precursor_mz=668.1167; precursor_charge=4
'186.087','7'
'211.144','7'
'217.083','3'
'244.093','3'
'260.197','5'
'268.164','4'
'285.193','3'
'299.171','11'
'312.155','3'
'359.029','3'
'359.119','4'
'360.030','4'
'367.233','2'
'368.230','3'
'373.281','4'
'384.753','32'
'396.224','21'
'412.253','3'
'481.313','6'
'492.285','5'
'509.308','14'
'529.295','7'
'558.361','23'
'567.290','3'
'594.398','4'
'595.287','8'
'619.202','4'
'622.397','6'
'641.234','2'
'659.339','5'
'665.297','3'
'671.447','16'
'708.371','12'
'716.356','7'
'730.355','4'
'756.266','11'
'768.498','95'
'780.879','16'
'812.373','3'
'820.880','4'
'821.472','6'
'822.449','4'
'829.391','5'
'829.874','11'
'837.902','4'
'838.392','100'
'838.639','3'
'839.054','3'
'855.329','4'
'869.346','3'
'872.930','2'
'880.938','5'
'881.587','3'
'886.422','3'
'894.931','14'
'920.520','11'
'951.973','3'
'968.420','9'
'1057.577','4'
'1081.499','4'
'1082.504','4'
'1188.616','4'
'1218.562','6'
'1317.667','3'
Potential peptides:
#1 N[Deamidated]TIQHILVHMENEDILPLGQILK, 98%
Modified residues: deamidation on N1
Formula: C119H197N31O36S
Monoisotopic mass: 2668.4258 Da
Share of listed intensity explained: 80%
Bonds covered: 16 of 22
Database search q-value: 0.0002
Neutral mass: 2668.438 Da
Peak assignments:
mz,ion
186.09,internal GQ
211.14,internal LP
217.08,b(2)
244.09,internal EN
260.20,y(2)
268.16,internal PLG
299.17,internal LGQ
312.16,b(3)-H2O
359.12,internal NED
373.28,y(3)
384.75,y(7)++
396.22,internal PLGQ
412.25,internal LGQI
509.31,internal PLGQI
529.30,b(9)++
558.36,y(5)
567.29,a(5)
595.29,b(5)
622.40,internal PLGQIL
659.34,b(11)++
671.45,y(6)
708.37,b(6)
716.36,b(12)++
768.50,y(7)
780.88,b(13)++
829.39,b(14)-H2O++
829.87,b(14)-NH3++
838.39,b(14)++
881.59,y(8)
886.42,b(15)-NH3++
894.93,b(15)++
920.52,b(8)
1057.58,b(9)
1188.62,b(10)
1317.67,b(11)

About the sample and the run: Protein digestion was performed with trypsin. Fragmentation mode: HCD.